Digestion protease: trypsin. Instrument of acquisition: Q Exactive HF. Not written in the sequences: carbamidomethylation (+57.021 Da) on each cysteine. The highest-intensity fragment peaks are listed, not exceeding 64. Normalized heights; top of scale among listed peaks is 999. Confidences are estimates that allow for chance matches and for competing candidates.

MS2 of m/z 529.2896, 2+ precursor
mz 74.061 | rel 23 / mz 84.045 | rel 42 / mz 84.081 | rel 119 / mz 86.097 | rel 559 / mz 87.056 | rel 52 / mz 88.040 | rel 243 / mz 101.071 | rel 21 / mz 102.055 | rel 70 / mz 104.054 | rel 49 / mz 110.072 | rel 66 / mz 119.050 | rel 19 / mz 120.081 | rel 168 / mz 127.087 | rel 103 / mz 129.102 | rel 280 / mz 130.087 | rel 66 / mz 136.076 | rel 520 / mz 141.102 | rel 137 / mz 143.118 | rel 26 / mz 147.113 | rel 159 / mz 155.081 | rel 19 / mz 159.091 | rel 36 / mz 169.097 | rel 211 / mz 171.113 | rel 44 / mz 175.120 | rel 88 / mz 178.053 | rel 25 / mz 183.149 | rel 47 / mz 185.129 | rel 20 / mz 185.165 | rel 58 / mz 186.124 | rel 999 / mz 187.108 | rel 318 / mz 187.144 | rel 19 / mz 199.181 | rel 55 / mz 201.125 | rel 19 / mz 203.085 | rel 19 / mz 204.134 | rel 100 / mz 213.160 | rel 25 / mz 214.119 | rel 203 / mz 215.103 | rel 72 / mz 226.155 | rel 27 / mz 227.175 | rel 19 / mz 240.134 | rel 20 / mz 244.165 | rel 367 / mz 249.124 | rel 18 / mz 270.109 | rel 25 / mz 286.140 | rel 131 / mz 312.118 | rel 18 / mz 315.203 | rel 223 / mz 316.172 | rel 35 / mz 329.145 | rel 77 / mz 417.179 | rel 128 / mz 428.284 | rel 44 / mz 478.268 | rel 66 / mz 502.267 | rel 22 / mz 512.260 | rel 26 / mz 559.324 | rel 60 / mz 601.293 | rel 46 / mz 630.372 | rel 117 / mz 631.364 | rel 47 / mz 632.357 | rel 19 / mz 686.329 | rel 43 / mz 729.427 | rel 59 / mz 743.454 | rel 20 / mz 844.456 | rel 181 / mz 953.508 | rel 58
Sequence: NVDVAMIAPK
Reliability: almost certain, 99%
Mods: none
Cleavages seen: 8 of 9
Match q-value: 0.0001
Neutral mass: 1056.565 Da
Residues whose order the peaks leave open: N1-V2
Labelled peaks:
mz,ion
147.11,y1 +K
244.17,y2 +P
315.20,y3 +A
428.28,y4 +I
559.32,y5 +M
630.37,y6 +A
729.43,y7 +V
844.46,y8 +D
214.12,b2 +NV
329.15,b3 +D
129.10,y1-H2O
130.09,y1-NH3
226.16,y2-H2O
312.12,b3-NH3
87.06,a1
186.12,a2
141.10,internal AP-CO
143.12,internal VA-CO
169.10,internal AP
171.11,internal VA
185.13,internal IA
187.11,internal VD-CO
203.09,internal AM
215.10,internal VD
286.14,internal DVA
417.18,internal DVAM
84.08,immonium K-NH3
86.10,immonium L/I
88.04,immonium D
104.05,immonium M